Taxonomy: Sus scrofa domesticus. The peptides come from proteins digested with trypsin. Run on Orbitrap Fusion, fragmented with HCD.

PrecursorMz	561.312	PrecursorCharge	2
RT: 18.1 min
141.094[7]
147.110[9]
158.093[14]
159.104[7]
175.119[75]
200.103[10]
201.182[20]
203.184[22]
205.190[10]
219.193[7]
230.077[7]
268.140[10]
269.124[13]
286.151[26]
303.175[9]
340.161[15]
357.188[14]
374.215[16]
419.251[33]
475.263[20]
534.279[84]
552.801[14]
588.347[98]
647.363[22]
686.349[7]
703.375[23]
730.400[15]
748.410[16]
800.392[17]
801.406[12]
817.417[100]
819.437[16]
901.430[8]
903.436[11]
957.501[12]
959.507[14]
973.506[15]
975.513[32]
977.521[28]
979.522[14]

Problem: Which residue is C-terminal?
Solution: Arginine, symbol R.

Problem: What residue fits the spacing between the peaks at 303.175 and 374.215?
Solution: The residue mass of alanine (A) is 71.037, which matches the gap of 71.040.

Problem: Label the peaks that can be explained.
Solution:
- 175.119: y1 +R
- 303.175: y2 +Q
- 374.215: y3 +A
- 475.263: y4 +T
- 588.347: y5 +L
- 703.375: y6 +D
- 419.251: b1 +(itraq8)-N
- 534.279: b2 +D
- 647.363: b3 +L
- 748.410: b4 +T
- 819.437: b5 +A
- 158.093: y1-NH3
- 286.151: y2-NH3
- 357.188: y3-NH3
- 686.349: y6-NH3
- 730.400: b4-H2O
- 552.801: prec-NH3++
- 200.103: AQ internal

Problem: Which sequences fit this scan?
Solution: (itraq8)-NDLTAQR
Confidence: 99%

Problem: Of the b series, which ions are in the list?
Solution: b1, b2, b3, b4 and b5.

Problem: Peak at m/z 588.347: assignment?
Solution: The m/z 588.347 peak is y5, meaning the last 5 residues (LTAQR), charge 1+.

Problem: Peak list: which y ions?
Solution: y1, y2, y3, y4, y5 and y6.